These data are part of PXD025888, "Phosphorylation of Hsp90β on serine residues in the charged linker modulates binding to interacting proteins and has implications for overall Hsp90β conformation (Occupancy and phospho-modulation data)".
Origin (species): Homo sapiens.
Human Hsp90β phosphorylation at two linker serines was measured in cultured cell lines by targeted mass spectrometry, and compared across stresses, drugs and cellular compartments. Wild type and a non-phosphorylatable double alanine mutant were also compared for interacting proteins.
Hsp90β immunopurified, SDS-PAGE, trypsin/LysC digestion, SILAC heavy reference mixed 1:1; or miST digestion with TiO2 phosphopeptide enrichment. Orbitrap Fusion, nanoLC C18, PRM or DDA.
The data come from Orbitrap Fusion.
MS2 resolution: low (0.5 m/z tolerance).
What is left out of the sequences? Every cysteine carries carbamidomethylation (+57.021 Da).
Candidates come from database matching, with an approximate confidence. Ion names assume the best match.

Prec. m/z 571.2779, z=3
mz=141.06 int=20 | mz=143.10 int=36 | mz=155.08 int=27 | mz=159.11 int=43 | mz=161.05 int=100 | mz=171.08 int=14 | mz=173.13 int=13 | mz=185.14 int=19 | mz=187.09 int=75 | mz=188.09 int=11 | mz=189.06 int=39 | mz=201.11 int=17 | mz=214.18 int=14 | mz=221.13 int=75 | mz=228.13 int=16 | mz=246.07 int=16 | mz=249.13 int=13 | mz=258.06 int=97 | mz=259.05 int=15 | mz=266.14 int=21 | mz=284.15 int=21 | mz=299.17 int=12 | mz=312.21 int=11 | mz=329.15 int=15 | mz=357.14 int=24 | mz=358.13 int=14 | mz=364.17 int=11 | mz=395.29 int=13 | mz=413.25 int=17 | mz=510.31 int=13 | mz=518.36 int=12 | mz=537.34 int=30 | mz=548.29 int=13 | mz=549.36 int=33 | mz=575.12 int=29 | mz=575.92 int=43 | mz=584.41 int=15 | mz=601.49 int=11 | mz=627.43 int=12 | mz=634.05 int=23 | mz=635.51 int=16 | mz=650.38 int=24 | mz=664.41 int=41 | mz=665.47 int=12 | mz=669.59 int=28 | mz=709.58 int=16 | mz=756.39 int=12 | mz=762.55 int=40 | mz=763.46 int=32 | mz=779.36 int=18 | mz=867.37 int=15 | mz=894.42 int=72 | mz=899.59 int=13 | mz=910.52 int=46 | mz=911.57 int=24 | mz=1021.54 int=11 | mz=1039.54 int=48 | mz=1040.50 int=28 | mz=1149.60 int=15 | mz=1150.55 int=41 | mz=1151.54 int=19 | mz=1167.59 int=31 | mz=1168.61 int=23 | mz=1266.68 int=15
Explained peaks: y1 +K[+8.0142] (155.08); y2 +E (284.15); y3 +E (413.25); y4 +K[+8.0142] (549.36); y5 +D (664.41); y6 +V (763.46); y7 +F (910.52); y8 +E (1039.54); y9 +Q (1167.59); y9²⁺ (584.41); y10 +V (1266.68); y10²⁺ (634.05); y11²⁺ +A (669.59); y13²⁺ +GE (762.55); b2 +GM (189.06); b3 +G (246.07); b12²⁺ (650.38); b14²⁺ +EE (779.36); y2-H2O (266.14); y3-H2O (395.29); y8-H2O (1021.54); y9-H2O (1149.60); b2-H2O (171.08); b3-H2O (228.13); b4-H2O (357.14); a2 (161.05); y5 iso1 (665.47); y7 iso1 (911.57); y8 iso1 (1040.50); y9 iso1 (1168.61)
Suggested sequence: GMGEAVQEFVDK[+8.0142]EEK[+8.0142]
Chance of being right: 99%
Also possible: none close
Error: +0.8 ppm
Bond coverage: 13 of 14
Measured neutral mass: 1710.812 Da
Residues whose order the peaks leave open: G1-M2